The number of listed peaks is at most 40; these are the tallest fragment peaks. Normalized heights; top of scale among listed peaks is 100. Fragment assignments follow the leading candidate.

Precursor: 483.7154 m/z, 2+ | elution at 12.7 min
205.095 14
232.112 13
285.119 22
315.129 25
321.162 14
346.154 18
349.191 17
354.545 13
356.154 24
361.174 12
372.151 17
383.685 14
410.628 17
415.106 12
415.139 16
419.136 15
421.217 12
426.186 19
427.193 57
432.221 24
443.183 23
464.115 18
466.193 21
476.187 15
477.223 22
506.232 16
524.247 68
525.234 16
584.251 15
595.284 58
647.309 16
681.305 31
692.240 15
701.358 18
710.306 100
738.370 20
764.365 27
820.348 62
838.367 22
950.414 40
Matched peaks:
  710.306 y7
  524.247 y5
  820.348 y8-H2O
  595.284 y6
  427.193 y4
  315.129 internal AQD
  356.154 y3
  443.183 b5
  838.367 y8
  285.119 y2
  372.151 b4
  506.232 y5-H2O
Interpretation: GAQDAPAAHE, 99%
PTMs: none | Elemental formula: C39H59N13O16 | Monoisotopic mass: 965.4203 Da | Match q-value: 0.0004 | Protein: Zinc-finger pilus regulatory protein ZitP (zitP, A0A0H3CAB7) | Residues: 283-292 | Specificity: one end was not made by the enzyme

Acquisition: Sample species: Caulobacter vibrioides NA1000. Recorded for this sample: strain: NA1000; medium: PYE. Proteins were cut into peptides with trypsin. Instrument = timsTOF Pro.